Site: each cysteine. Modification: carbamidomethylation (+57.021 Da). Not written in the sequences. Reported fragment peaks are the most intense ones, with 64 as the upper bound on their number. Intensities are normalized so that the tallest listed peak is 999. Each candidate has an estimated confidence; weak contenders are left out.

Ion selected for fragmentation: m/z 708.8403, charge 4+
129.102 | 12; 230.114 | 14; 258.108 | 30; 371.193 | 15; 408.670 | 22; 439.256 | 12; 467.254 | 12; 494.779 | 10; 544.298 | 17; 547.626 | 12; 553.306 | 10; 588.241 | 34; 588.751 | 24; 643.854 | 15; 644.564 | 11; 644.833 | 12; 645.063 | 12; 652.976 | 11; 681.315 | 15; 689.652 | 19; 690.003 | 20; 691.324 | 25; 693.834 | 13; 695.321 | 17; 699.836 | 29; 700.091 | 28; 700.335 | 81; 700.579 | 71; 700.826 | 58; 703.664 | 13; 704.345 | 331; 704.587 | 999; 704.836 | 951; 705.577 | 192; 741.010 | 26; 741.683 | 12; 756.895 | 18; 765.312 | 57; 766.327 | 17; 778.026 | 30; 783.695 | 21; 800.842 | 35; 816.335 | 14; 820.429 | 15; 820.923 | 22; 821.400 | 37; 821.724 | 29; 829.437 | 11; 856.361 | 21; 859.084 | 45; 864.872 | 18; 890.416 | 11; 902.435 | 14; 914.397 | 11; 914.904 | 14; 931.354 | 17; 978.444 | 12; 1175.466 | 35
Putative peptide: QELIQHQKVQAPEQPFDHNECEK
Conf.: secure, 99%
Formula: C121H186N36O41S | Error: +0.8 ppm | Intensity explained: 79% | Backbone bonds with an ion: 13 of 22 | Precursor neutral mass: 2831.332 Da | Order taken from the database: Q1-E2, P12-Q14, P15-F16, H18-K23
Peaks accounted for:
ion	m/z
y1-H2O	129.102
a2	230.114
b2	258.108
b3	371.193
y6++	408.670
b4-NH3	467.254
b9-NH3++	544.298
y9++	588.241
b11-NH3++	643.854
y21++++	644.564
y17+++	695.321
p-H2O++++	704.345
p-NH3++++	704.587
p-NH3++++ isotope	704.836
y18+++	741.010
b13-NH3++	756.895
y12++	765.312
y19+++	783.695
y13++	800.842
y6	816.335
b14-H2O++	820.429
b14-NH3++	820.923
y20+++	821.400
b14++	829.437
y14-NH3++	856.361
y21+++	859.084
y14++	864.872
y15++	914.397
y15++ isotope	914.904
y7	931.354
y16++	978.444
y9	1175.466

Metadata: Experimental condition: run type: standard. How were the ions fragmented? By HCD. Sample: chemically synthesised peptides.